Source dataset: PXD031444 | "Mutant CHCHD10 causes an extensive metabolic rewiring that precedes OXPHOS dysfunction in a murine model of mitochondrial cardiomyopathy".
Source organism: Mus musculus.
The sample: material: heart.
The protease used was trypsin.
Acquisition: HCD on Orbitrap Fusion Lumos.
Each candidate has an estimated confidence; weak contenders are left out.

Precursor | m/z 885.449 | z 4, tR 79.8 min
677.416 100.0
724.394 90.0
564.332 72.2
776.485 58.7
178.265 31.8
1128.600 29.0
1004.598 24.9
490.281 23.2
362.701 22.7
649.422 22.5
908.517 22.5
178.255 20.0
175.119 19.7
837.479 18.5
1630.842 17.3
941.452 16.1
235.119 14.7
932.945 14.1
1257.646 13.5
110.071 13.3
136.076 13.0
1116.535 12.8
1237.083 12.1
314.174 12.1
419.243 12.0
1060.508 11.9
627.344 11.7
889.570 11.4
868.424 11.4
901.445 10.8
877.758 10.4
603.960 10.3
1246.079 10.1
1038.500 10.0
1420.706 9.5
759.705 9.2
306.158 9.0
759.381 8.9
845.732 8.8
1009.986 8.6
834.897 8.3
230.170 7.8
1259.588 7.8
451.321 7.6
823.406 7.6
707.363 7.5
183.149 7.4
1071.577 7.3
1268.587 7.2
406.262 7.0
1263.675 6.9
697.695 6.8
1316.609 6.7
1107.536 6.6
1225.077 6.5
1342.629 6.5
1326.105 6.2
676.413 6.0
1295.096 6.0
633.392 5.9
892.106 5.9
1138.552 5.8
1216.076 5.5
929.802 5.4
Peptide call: none found
Observed mass: 3537.767 Da